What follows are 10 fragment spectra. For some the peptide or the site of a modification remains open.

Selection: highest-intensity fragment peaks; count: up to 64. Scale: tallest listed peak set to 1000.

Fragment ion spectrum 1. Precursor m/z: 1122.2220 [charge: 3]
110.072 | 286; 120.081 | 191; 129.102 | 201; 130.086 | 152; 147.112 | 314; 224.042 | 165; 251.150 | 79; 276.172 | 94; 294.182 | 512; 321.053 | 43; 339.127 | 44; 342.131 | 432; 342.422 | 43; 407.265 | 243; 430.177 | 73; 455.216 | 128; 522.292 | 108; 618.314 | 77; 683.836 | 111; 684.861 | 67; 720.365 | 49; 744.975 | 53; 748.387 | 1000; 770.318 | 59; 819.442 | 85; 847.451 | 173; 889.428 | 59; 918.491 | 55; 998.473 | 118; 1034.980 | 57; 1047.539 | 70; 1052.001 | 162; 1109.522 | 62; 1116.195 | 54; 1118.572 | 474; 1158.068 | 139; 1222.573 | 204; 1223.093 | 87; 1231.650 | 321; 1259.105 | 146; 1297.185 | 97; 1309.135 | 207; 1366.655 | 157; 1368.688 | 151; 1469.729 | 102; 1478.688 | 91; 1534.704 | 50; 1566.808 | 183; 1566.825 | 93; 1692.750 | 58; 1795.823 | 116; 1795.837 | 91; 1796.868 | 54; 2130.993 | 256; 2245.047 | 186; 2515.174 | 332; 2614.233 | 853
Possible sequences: {"EMASHVDRPVIMPMSNPTHLAEAVPEDLFK selected as M+3": "almost certain, 99%"}
Intensity explained: 76%
Annotation:
110.072 | 286 Imm-H; 120.081 | 191 Imm-F; 129.102 | 201 y1-18; 130.086 | 152 y1-17; 147.112 | 314 y1; 224.042 | 165 ?; 251.150 | 79 int(HL); 276.172 | 94 y2-18; 294.182 | 512 y2; 321.053 | 43 ?; 339.127 | 44 ?; 342.131 | 432 int(PED); 342.422 | 43 ?; 407.265 | 243 y3; 430.177 | 73 int(PMSN); 455.216 | 128 int(PEDL); 522.292 | 108 y4; 618.314 | 77 b11^2; 683.836 | 111 b12^2; 684.861 | 67 y12^2; 720.365 | 49 ?; 744.975 | 53 ?; 748.387 | 1000 y6; 770.318 | 59 b7; 819.442 | 85 ?; 847.451 | 173 y7; 889.428 | 59 b16-18^2; 918.491 | 55 y8; 998.473 | 118 ?; 1034.980 | 57 ?; 1047.539 | 70 y9; 1052.001 | 162 ?; 1109.522 | 62 ?; 1116.195 | 54 ?; 1118.572 | 474 y10; 1158.068 | 139 b21^2; 1222.573 | 204 b22^2; 1223.093 | 87 ?; 1231.650 | 321 y11; 1259.105 | 146 ?; 1297.185 | 97 ?; 1309.135 | 207 ?; 1366.655 | 157 b12; 1368.688 | 151 ?; 1469.729 | 102 ?; 1478.688 | 91 ?; 1534.704 | 50 ?; 1566.808 | 183 y14; 1566.825 | 93 ?; 1692.750 | 58 ?; 1795.823 | 116 b16; 1795.837 | 91 ?; 1796.868 | 54 ?; 2130.993 | 256 b19; 2245.047 | 186 ?; 2515.174 | 332 b23; 2614.233 | 853 b24

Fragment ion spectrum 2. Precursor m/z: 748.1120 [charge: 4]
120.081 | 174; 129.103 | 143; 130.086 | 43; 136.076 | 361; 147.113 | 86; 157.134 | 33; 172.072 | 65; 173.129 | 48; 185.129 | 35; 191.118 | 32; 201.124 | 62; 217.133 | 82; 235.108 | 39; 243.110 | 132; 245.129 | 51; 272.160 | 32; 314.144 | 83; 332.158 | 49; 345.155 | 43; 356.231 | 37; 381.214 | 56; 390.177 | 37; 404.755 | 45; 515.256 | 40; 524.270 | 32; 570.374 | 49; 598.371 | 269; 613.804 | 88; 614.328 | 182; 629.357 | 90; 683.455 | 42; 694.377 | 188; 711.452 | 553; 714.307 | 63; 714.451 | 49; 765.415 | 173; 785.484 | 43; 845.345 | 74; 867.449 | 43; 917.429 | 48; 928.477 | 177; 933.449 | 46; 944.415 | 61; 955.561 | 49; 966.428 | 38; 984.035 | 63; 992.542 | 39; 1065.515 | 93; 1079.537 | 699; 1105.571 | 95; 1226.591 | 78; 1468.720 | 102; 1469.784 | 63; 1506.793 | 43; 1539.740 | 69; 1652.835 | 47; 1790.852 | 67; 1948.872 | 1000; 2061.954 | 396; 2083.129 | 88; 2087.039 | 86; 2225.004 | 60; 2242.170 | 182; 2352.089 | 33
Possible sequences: {"RPEDTDMVIFRENTEDIYAGIE[+14.0157]YAK": "about even, 40%"}
Annotation:
120.081 | 174 Imm-F; 129.103 | 143 y1-18; 130.086 | 43 y1-17; 136.076 | 361 Imm-Y; 147.113 | 86 y1; 157.134 | 33 ?; 172.072 | 65 ?; 173.129 | 48 ?; 185.129 | 35 ?; 191.118 | 32 ?; 201.124 | 62 y2-17; 217.133 | 82 ?; 235.108 | 39 int(YA); 243.110 | 132 ?; 245.129 | 51 ?; 272.160 | 32 ?; 314.144 | 83 ?; 332.158 | 49 ?; 345.155 | 43 ?; 356.231 | 37 ?; 381.214 | 56 y3; 390.177 | 37 ?; 404.755 | 45 ?; 515.256 | 40 ?; 524.270 | 32 y4; 570.374 | 49 ?; 598.371 | 269 ?; 613.804 | 88 ?; 614.328 | 182 ?; 629.357 | 90 ?; 683.455 | 42 ?; 694.377 | 188 y6; 711.452 | 553 ?; 714.307 | 63 b6; 714.451 | 49 ?; 765.415 | 173 y7; 785.484 | 43 ?; 845.345 | 74 b7; 867.449 | 43 ?; 917.429 | 48 b15^2; 928.477 | 177 y8; 933.449 | 46 ?; 944.415 | 61 b8; 955.561 | 49 ?; 966.428 | 38 b16-17^2; 984.035 | 63 ?; 992.542 | 39 ?; 1065.515 | 93 ?; 1079.537 | 699 ?; 1105.571 | 95 ?; 1226.591 | 78 ?; 1468.720 | 102 ?; 1469.784 | 63 ?; 1506.793 | 43 ?; 1539.740 | 69 ?; 1652.835 | 47 ?; 1790.852 | 67 ?; 1948.872 | 1000 b16; 2061.954 | 396 b17; 2083.129 | 88 ?; 2087.039 | 86 ?; 2225.004 | 60 b18; 2242.170 | 182 ?; 2352.089 | 33 ?

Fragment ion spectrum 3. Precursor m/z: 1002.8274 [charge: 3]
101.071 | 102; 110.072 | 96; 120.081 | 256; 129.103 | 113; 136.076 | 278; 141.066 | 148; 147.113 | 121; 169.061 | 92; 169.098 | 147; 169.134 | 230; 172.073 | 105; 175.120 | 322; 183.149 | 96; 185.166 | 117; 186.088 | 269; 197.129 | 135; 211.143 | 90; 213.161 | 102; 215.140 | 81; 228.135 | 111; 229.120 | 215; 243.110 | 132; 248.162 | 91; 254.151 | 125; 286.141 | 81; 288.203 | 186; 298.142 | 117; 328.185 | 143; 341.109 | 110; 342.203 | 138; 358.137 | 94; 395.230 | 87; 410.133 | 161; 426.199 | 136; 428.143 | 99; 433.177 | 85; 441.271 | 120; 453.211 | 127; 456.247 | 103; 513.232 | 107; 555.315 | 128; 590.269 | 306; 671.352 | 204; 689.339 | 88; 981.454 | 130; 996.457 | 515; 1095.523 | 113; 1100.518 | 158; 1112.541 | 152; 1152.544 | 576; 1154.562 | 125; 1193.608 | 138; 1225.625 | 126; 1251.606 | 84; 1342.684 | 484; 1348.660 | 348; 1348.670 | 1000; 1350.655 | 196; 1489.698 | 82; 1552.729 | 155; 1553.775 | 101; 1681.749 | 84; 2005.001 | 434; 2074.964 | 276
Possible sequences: {"ANGDSIGGIVEVIVEGM[+15.9949]PVGVGSYVHYDR selected as M+1": "almost certain, 99%"}
Intensity explained: 40%
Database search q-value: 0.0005
Annotation:
101.071 | 102 ?; 110.072 | 96 Imm-H; 120.081 | 256 ?; 129.103 | 113 ?; 136.076 | 278 Imm-Y; 141.066 | 148 ?; 147.113 | 121 ?; 169.061 | 92 b2-17; 169.098 | 147 ?; 169.134 | 230 ?; 172.073 | 105 ?; 175.120 | 322 y1; 183.149 | 96 ?; 185.166 | 117 ?; 186.088 | 269 b2; 197.129 | 135 ?; 211.143 | 90 ?; 213.161 | 102 ?; 215.140 | 81 ?; 228.135 | 111 int(IGG); 229.120 | 215 ?; 243.110 | 132 b3; 248.162 | 91 ?; 254.151 | 125 int(PVG); 286.141 | 81 int(VEG); 288.203 | 186 ?; 298.142 | 117 ?; 328.185 | 143 int(VEV); 341.109 | 110 b4-17; 342.203 | 138 int(IVE); 358.137 | 94 b4; 395.230 | 87 ?; 410.133 | 161 ?; 426.199 | 136 ?; 428.143 | 99 b5-17; 433.177 | 85 int(VEGM[+15.9949]); 441.271 | 120 int(IVEV); 453.211 | 127 y3; 456.247 | 103 ?; 513.232 | 107 ?; 555.315 | 128 ?; 590.269 | 306 y4; 671.352 | 204 ?; 689.339 | 88 y5; 981.454 | 130 ?; 996.457 | 515 y8; 1095.523 | 113 y9; 1100.518 | 158 ?; 1112.541 | 152 ?; 1152.544 | 576 y10; 1154.562 | 125 ?; 1193.608 | 138 ?; 1225.625 | 126 ?; 1251.606 | 84 y11; 1342.684 | 484 ?; 1348.660 | 348 y12; 1348.670 | 1000 ?; 1350.655 | 196 ?; 1489.698 | 82 ?; 1552.729 | 155 y14; 1553.775 | 101 ?; 1681.749 | 84 ?; 2005.001 | 434 ?; 2074.964 | 276 ?

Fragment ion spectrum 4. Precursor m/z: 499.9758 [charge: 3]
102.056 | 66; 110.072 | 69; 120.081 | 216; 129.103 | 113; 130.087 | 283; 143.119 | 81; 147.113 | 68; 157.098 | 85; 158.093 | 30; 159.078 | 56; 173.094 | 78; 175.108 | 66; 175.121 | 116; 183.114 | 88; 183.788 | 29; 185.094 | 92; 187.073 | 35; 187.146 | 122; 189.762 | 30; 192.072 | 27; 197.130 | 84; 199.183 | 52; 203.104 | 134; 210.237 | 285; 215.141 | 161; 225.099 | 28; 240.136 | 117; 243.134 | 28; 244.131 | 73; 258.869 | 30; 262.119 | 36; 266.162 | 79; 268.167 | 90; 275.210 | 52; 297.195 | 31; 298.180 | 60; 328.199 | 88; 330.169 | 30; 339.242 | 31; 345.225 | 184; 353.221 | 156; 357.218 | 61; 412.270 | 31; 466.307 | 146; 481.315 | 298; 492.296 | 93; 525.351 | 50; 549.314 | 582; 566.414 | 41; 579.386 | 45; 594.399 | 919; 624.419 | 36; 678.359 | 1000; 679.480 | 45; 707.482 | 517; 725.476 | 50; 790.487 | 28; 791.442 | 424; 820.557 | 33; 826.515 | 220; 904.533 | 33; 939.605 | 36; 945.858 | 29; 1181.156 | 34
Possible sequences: none found

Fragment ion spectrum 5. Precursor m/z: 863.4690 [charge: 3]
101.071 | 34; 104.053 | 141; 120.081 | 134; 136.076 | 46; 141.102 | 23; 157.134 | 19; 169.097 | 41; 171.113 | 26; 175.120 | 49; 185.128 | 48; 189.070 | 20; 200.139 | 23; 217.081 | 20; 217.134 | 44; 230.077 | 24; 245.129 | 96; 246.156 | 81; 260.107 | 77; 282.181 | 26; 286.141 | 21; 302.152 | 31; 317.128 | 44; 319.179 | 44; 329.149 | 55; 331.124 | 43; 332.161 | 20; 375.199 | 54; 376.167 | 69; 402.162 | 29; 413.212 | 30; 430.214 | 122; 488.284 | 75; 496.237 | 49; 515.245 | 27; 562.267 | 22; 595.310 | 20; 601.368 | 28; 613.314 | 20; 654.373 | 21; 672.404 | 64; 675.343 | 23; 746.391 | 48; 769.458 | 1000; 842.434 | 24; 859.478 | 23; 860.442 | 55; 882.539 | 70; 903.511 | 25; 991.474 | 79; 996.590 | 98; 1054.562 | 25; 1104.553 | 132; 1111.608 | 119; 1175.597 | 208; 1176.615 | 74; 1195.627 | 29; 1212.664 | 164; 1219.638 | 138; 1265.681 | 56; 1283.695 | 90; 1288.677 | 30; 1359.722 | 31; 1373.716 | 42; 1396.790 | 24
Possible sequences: {"IGMQPFSVM[+15.9949]LALATDNLPAIIEAR selected as M+1": "highly likely, 90%"}
Intensity explained: 70%
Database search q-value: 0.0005
Annotation:
101.071 | 34 Imm-Q; 104.053 | 141 Imm-M; 120.081 | 134 Imm-F; 136.076 | 46 ?; 141.102 | 23 int(PA-28); 157.134 | 19 int(LA-28); 169.097 | 41 int(PA); 171.113 | 26 b2; 175.120 | 49 y1; 185.128 | 48 int(LA); 189.070 | 20 int(GM); 200.139 | 23 ?; 217.081 | 20 int(TD); 217.134 | 44 int(PF-28); 230.077 | 24 int(DN); 245.129 | 96 int(PF); 246.156 | 81 y2; 260.107 | 77 int(MQ); 282.181 | 26 int(LPA); 286.141 | 21 ?; 302.152 | 31 b3; 317.128 | 44 int(GMQ); 319.179 | 44 ?; 329.149 | 55 ?; 331.124 | 43 int(TDN); 332.161 | 20 int(PFS); 375.199 | 54 y3; 376.167 | 69 ?; 402.162 | 29 int(ATDN); 413.212 | 30 ?; 430.214 | 122 b4; 488.284 | 75 y4; 496.237 | 49 ?; 515.245 | 27 ?; 562.267 | 22 ?; 595.310 | 20 ?; 601.368 | 28 y5; 613.314 | 20 ?; 654.373 | 21 ?; 672.404 | 64 y6; 675.343 | 23 ?; 746.391 | 48 ?; 769.458 | 1000 y7; 842.434 | 24 b8-18; 859.478 | 23 ?; 860.442 | 55 b8; 882.539 | 70 y8; 903.511 | 25 ?; 991.474 | 79 ?; 996.590 | 98 y9; 1054.562 | 25 ?; 1104.553 | 132 ?; 1111.608 | 119 y10; 1175.597 | 208 ?; 1176.615 | 74 ?; 1195.627 | 29 y11-17; 1212.664 | 164 y11; 1219.638 | 138 ?; 1265.681 | 56 y12-18; 1283.695 | 90 y12; 1288.677 | 30 ?; 1359.722 | 31 ?; 1373.716 | 42 ?; 1396.790 | 24 y13

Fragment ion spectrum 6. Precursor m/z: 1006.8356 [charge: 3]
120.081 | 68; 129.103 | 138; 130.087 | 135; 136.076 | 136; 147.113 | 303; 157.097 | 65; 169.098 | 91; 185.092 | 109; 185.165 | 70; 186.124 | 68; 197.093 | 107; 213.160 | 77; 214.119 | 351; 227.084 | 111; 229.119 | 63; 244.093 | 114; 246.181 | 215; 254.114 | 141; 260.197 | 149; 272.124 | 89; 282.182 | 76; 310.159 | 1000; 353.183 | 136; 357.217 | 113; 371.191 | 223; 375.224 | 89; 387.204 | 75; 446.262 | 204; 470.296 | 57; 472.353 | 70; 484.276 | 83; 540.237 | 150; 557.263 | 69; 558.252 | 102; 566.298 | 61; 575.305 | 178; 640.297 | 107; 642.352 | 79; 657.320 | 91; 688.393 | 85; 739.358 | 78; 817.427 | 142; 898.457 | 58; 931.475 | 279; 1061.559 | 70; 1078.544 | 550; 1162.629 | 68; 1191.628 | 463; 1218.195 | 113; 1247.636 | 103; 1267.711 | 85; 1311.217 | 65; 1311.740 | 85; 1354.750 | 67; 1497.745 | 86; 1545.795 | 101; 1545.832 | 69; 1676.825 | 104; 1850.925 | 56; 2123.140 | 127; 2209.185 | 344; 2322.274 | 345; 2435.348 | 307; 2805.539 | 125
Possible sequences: {"VNENTVVC[+71.0371]IVEAMK[+226.0776]LFNEIEAEVK": "about even, 40%"}
Annotation:
120.081 | 68 Imm-F; 129.103 | 138 y1-18; 130.087 | 135 y1-17; 136.076 | 136 ?; 147.113 | 303 y1; 157.097 | 65 ?; 169.098 | 91 ?; 185.092 | 109 ?; 185.165 | 70 int(IV-28); 186.124 | 68 a2; 197.093 | 107 b2-17; 213.160 | 77 int(IV); 214.119 | 351 b2; 227.084 | 111 ?; 229.119 | 63 int(VE); 244.093 | 114 int(NE); 246.181 | 215 y2; 254.114 | 141 ?; 260.197 | 149 ?; 272.124 | 89 ?; 282.182 | 76 ?; 310.159 | 1000 ?; 353.183 | 136 ?; 357.217 | 113 y3-18; 371.191 | 223 ?; 375.224 | 89 y3; 387.204 | 75 int(VC[+71.0371]I); 446.262 | 204 y4; 470.296 | 57 ?; 472.353 | 70 ?; 484.276 | 83 ?; 540.237 | 150 b5-18; 557.263 | 69 ?; 558.252 | 102 b5; 566.298 | 61 ?; 575.305 | 178 y5; 640.297 | 107 b6-17; 642.352 | 79 ?; 657.320 | 91 b6; 688.393 | 85 y6; 739.358 | 78 b7-17; 817.427 | 142 y7; 898.457 | 58 ?; 931.475 | 279 y8; 1061.559 | 70 ?; 1078.544 | 550 y9; 1162.629 | 68 ?; 1191.628 | 463 y10; 1218.195 | 113 ?; 1247.636 | 103 ?; 1267.711 | 85 ?; 1311.217 | 65 ?; 1311.740 | 85 ?; 1354.750 | 67 ?; 1497.745 | 86 ?; 1545.795 | 101 y11; 1545.832 | 69 ?; 1676.825 | 104 ?; 1850.925 | 56 ?; 2123.140 | 127 ?; 2209.185 | 344 ?; 2322.274 | 345 ?; 2435.348 | 307 ?; 2805.539 | 125 ?

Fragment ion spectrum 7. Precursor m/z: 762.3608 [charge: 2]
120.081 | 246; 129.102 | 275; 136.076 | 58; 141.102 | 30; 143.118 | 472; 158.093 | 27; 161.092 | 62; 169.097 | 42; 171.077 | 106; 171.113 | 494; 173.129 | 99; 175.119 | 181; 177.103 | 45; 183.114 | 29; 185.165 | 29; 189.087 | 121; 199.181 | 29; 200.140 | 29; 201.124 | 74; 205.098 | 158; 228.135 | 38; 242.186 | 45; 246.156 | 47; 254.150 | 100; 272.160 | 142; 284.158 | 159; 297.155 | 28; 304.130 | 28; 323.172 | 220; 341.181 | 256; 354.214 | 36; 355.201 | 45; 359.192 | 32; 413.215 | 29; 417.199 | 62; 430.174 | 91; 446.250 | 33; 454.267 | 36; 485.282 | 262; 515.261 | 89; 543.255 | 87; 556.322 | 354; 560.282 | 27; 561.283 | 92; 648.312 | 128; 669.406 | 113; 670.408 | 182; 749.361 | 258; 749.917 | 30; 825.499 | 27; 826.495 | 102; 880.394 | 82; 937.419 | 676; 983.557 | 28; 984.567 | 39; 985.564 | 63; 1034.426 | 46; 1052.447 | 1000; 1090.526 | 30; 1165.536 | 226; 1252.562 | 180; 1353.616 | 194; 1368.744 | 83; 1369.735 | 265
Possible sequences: unassigned

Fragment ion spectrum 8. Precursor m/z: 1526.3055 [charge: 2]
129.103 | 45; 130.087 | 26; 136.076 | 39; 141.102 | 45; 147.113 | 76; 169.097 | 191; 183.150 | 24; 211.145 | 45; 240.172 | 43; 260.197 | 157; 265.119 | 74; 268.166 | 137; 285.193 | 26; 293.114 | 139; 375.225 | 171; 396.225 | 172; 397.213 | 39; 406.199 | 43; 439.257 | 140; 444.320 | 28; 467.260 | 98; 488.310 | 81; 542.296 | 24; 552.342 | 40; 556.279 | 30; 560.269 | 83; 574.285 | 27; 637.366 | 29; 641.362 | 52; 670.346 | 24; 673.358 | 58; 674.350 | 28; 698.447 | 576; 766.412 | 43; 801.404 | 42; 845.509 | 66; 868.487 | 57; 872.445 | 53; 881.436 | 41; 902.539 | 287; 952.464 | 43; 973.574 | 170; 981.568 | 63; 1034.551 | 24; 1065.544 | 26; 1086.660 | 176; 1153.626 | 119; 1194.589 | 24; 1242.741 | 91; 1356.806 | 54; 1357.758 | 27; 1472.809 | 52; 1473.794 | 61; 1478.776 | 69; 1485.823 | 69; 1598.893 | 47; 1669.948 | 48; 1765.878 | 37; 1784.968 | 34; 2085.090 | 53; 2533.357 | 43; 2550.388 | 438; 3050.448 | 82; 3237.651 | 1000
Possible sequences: {"GGEIVNLLGNGSAYYAPAASLTEMVEAILK": "about even, 55%"}
Annotation:
129.103 | 45 y1-18; 130.087 | 26 y1-17; 136.076 | 39 Imm-Y; 141.102 | 45 ?; 147.113 | 76 y1; 169.097 | 191 ?; 183.150 | 24 ?; 211.145 | 45 ?; 240.172 | 43 ?; 260.197 | 157 y2; 265.119 | 74 ?; 268.166 | 137 ?; 285.193 | 26 ?; 293.114 | 139 ?; 375.225 | 171 ?; 396.225 | 172 ?; 397.213 | 39 ?; 406.199 | 43 ?; 439.257 | 140 ?; 444.320 | 28 y4; 467.260 | 98 ?; 488.310 | 81 ?; 542.296 | 24 ?; 552.342 | 40 ?; 556.279 | 30 ?; 560.269 | 83 ?; 574.285 | 27 ?; 637.366 | 29 ?; 641.362 | 52 ?; 670.346 | 24 ?; 673.358 | 58 ?; 674.350 | 28 ?; 698.447 | 576 ?; 766.412 | 43 ?; 801.404 | 42 ?; 845.509 | 66 ?; 868.487 | 57 ?; 872.445 | 53 ?; 881.436 | 41 ?; 902.539 | 287 ?; 952.464 | 43 ?; 973.574 | 170 ?; 981.568 | 63 ?; 1034.551 | 24 ?; 1065.544 | 26 ?; 1086.660 | 176 ?; 1153.626 | 119 ?; 1194.589 | 24 ?; 1242.741 | 91 ?; 1356.806 | 54 ?; 1357.758 | 27 y13-18; 1472.809 | 52 y14; 1473.794 | 61 ?; 1478.776 | 69 ?; 1485.823 | 69 ?; 1598.893 | 47 ?; 1669.948 | 48 ?; 1765.878 | 37 ?; 1784.968 | 34 ?; 2085.090 | 53 y20; 2533.357 | 43 ?; 2550.388 | 438 ?; 3050.448 | 82 ?; 3237.651 | 1000 ?

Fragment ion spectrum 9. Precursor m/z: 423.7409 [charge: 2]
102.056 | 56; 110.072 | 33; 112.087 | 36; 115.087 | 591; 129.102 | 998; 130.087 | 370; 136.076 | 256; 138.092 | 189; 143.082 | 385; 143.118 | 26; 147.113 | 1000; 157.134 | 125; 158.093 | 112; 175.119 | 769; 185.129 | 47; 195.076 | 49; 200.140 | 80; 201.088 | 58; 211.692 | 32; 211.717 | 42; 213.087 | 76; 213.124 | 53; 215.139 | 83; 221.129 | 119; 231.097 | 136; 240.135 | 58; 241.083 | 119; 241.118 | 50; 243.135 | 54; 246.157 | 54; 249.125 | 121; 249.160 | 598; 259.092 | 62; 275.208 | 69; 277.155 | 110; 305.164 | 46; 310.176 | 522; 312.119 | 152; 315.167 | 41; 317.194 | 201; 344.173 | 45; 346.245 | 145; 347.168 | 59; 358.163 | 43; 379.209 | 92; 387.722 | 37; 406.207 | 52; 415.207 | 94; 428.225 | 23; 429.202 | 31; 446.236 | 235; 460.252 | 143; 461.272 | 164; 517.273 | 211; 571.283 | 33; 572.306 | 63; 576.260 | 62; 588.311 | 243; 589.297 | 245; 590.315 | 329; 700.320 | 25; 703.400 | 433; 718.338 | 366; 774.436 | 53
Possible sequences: {"AALEDAKK selected as M+1": "almost certain, 99%"}
Intensity explained: 44%
Annotation:
102.056 | 56 Imm-E; 110.072 | 33 ?; 112.087 | 36 ?; 115.087 | 591 a2; 129.102 | 998 y1-18; 130.087 | 370 y1-17; 136.076 | 256 ?; 138.092 | 189 ?; 143.082 | 385 b2; 143.118 | 26 ?; 147.113 | 1000 y1; 157.134 | 125 ?; 158.093 | 112 ?; 175.119 | 769 ?; 185.129 | 47 ?; 195.076 | 49 ?; 200.140 | 80 ?; 201.088 | 58 ?; 211.692 | 32 ?; 211.717 | 42 ?; 213.087 | 76 ?; 213.124 | 53 ?; 215.139 | 83 ?; 221.129 | 119 ?; 231.097 | 136 ?; 240.135 | 58 ?; 241.083 | 119 ?; 241.118 | 50 ?; 243.135 | 54 ?; 246.157 | 54 ?; 249.125 | 121 ?; 249.160 | 598 ?; 259.092 | 62 ?; 275.208 | 69 y2; 277.155 | 110 ?; 305.164 | 46 ?; 310.176 | 522 ?; 312.119 | 152 ?; 315.167 | 41 int(DAK); 317.194 | 201 ?; 344.173 | 45 ?; 346.245 | 145 y3; 347.168 | 59 ?; 358.163 | 43 int(LED); 379.209 | 92 y7-17^2; 387.722 | 37 y7^2; 406.207 | 52 ?; 415.207 | 94 ?; 428.225 | 23 ?; 429.202 | 31 int(ALED); 446.236 | 235 ?; 460.252 | 143 ?; 461.272 | 164 y4; 517.273 | 211 ?; 571.283 | 33 ?; 572.306 | 63 y5-18; 576.260 | 62 ?; 588.311 | 243 ?; 589.297 | 245 ?; 590.315 | 329 y5; 700.320 | 25 ?; 703.400 | 433 y6; 718.338 | 366 ?; 774.436 | 53 y7

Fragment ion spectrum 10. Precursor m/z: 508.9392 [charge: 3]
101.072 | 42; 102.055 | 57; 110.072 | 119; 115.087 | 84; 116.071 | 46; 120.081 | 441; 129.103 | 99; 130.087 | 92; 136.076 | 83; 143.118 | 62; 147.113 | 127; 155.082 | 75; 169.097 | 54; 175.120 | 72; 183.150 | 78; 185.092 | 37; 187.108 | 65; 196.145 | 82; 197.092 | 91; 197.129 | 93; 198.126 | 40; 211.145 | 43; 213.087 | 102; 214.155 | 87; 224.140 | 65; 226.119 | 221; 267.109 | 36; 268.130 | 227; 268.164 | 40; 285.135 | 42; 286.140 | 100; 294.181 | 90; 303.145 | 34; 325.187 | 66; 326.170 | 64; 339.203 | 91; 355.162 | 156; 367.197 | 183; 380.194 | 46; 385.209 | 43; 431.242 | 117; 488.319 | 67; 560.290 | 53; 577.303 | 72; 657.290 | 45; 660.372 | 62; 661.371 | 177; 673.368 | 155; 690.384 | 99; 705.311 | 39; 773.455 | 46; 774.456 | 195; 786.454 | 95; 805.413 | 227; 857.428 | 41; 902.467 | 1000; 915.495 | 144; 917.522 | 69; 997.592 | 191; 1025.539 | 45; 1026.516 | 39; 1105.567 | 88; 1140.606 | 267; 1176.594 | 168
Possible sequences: {"E[+14.0157]AAVPQEIIEHFK": "highly likely, 90%"}
Error: -1.7 ppm
Intensity explained: 42%
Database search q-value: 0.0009
Annotation:
101.072 | 42 Imm-Q; 102.055 | 57 Imm-E; 110.072 | 119 Imm-H; 115.087 | 84 ?; 116.071 | 46 a1; 120.081 | 441 Imm-F; 129.103 | 99 y1-18; 130.087 | 92 y1-17; 136.076 | 83 ?; 143.118 | 62 ?; 147.113 | 127 y1; 155.082 | 75 ?; 169.097 | 54 ?; 175.120 | 72 ?; 183.150 | 78 ?; 185.092 | 37 ?; 187.108 | 65 a2; 196.145 | 82 ?; 197.092 | 91 b2-18; 197.129 | 93 ?; 198.126 | 40 ?; 211.145 | 43 ?; 213.087 | 102 ?; 214.155 | 87 ?; 224.140 | 65 ?; 226.119 | 221 ?; 267.109 | 36 ?; 268.130 | 227 b3-18; 268.164 | 40 int(AVP); 285.135 | 42 ?; 286.140 | 100 b3; 294.181 | 90 y2; 303.145 | 34 ?; 325.187 | 66 int(VPQ); 326.170 | 64 ?; 339.203 | 91 int(AAVP); 355.162 | 156 int(PQE); 367.197 | 183 b4-18; 380.194 | 46 int(IEH); 385.209 | 43 b4; 431.242 | 117 y3; 488.319 | 67 ?; 560.290 | 53 ?; 577.303 | 72 ?; 657.290 | 45 ?; 660.372 | 62 ?; 661.371 | 177 ?; 673.368 | 155 y5; 690.384 | 99 ?; 705.311 | 39 ?; 773.455 | 46 ?; 774.456 | 195 ?; 786.454 | 95 y6; 805.413 | 227 ?; 857.428 | 41 ?; 902.467 | 1000 ?; 915.495 | 144 y7; 917.522 | 69 ?; 997.592 | 191 ?; 1025.539 | 45 y8-18; 1026.516 | 39 ?; 1105.567 | 88 ?; 1140.606 | 267 y9; 1176.594 | 168 ?

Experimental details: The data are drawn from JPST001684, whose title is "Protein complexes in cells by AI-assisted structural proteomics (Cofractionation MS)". Sample source (organism): Bacillus subtilis subsp. subtilis str. 168. The digest was prepared with trypsin. MS/MS acquired on Q Exactive.